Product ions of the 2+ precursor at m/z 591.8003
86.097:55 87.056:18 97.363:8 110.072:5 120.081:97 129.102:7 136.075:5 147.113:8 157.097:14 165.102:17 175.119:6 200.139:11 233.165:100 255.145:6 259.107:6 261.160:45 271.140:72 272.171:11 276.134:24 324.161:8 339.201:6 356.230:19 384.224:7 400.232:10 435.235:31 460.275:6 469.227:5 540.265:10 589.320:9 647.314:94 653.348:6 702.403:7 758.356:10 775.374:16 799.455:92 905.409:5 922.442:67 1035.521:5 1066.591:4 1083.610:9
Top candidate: FIFQPDYPR (prob. 0.99)
Mods: none | Elemental formula: C58H79N13O14 | Calculated monoisotopic mass: 1181.5869 Da | Precursor mass error: -0.8 ppm | Share of listed intensity explained: 61% | Backbone bonds with an ion: 7 of 8 | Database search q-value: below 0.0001 | Protein: Extracellular solute-binding protein, family 5 (Pden_1807, A1B310) | Protein positions: 227-235
Fragment matches: 233.165 a2, 120.081 imm. F, 647.314 y5, 922.442 y7, 86.097 imm. L/I, 261.160 b2, 435.235 y3, 276.134 int(FQ), 775.374 y6, 272.171 y2, 324.161 y5++, 175.119 y1, 255.145 y2-NH3, 1035.521 y8, 905.409 y7-NH3, 136.075 imm. Y
Likely also present: VGNLPIEEALK (2+, m/z 591.84): 147.113 y1, 157.097 b2, 271.140 b3, 384.224 b4, 460.275 y4, 589.320 y5, 702.403 y6, 799.455 y7, 1083.610 y10

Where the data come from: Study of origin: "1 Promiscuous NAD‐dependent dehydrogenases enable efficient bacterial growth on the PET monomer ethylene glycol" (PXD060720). The sample comes from Paracoccus denitrificans SD1. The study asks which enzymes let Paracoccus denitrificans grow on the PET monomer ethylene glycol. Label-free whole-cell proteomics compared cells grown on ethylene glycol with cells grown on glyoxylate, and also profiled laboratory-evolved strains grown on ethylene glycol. Conditions of this sample: material: cells. The sample was digested using trypsin. Fragmentation was carried out by HCD, with Orbitrap Exploris 480 as the instrument.